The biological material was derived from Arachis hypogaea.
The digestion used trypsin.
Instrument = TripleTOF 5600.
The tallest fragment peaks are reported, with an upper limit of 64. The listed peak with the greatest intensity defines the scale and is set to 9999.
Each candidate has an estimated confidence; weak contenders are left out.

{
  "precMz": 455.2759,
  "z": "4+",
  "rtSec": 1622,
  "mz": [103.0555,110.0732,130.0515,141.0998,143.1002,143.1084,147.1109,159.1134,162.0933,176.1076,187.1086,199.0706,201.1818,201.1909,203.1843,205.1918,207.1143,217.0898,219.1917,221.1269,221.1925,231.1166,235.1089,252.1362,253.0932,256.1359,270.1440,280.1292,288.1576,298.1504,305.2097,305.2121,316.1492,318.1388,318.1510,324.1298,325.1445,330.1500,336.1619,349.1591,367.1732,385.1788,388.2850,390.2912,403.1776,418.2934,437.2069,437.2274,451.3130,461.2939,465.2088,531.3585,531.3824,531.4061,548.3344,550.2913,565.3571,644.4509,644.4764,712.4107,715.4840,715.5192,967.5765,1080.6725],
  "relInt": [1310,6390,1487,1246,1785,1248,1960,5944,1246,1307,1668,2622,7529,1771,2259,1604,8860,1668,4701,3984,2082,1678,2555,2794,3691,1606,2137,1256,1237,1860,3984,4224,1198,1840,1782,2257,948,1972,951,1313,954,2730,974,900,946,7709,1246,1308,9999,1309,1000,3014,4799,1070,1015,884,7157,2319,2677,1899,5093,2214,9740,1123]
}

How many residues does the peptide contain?
11 amino acid residues.

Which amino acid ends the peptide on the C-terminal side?
Lysine [K].

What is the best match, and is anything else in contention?
[+304.2054]-LLLAHDIASEK[+304.2054]
Assignment confidence: secure

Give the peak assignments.
y1 (451.3130), b6 (967.5765), b1 (418.2934), imm. H (110.0732), b2 (531.3824), tag ion (305.2121), b3 (644.4764), internal AHD (324.1298), b7 (1080.6725)

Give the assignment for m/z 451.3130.
The ion at m/z 451.3130 is y1, corresponding to the last residue (K), charge 1+.

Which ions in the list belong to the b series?
b1, b2, b3, b6 and b7.

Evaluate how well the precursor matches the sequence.
The error is -7.0 ppm relative to the theoretical m/z of 455.2791.

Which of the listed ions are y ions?
y1.